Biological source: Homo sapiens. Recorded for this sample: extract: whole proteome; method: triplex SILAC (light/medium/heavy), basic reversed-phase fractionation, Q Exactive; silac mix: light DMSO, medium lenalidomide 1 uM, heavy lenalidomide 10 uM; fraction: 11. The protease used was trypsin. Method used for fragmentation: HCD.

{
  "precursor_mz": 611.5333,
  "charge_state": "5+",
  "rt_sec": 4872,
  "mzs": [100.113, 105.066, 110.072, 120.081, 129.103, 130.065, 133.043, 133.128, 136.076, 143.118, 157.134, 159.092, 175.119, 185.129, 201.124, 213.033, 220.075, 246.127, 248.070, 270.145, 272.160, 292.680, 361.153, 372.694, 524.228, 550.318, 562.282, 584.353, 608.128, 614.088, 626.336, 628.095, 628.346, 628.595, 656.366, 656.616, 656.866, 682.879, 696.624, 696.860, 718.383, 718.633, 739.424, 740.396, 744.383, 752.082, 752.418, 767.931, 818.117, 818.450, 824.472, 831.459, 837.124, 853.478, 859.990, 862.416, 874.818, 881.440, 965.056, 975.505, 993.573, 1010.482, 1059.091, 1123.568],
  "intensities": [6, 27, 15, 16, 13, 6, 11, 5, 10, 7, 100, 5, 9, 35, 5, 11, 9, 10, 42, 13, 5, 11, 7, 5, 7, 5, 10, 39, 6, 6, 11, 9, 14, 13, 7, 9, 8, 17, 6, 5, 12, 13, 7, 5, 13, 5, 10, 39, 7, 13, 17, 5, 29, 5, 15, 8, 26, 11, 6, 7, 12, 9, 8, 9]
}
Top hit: ALSC(+57.02)LGPTHMGPLALGILKLEHC(+57.02)PQALR
Probability: 99%
PTMs: carbamidomethylation on C4 and carbamidomethylation on C23; Elemental formula: C134H225N39O36S3; Precursor mass error: +5.4 ppm; Intensity explained: 67%; Bonds covered: 21 of 27; Source protein: Integrator complex assembly factor BRAT1 (BRAT1, Q6PJG6); Residues: 286-313; Protein's organism: Homo sapiens; Measured neutral mass: 3052.630 Da; Order not fixed by the main ion series: A1-L2, P7-T8, P12-L13, P24-L27
Labelled peaks:
  175.119 y_1
  584.353 y_5
  292.680 y_5(2+)
  744.383 y_6
  372.694 y_6(2+)
  881.440 y_7
  1010.482 y_8
  1123.568 y_9
  626.336 y_10(2+)
  682.879 y_11(2+)
  739.424 y_12(2+)
  767.931 y_13(2+)
  824.472 y_14(2+)
  859.990 y_15(2+)
  965.056 y_17(2+)
  993.573 y_18(2+)
  1059.091 y_19(2+)
  752.082 y_20(3+)
  818.117 y_22(3+)
  837.124 y_23(3+)
  874.818 y_24(3+)
  185.129 b_2
  272.160 b_3
  157.134 a_2
  608.128 p-17(5+)
  201.124 internal LS
  220.075 internal SC(+57.02)-28
  248.070 internal SC(+57.02)
  361.153 internal LSC(+57.02)
  524.228 internal PTHMG
  110.072 immonium H
  133.043 immonium C(cam)
  752.418 y_20(3+) 13C
  818.450 y_22(3+) 13C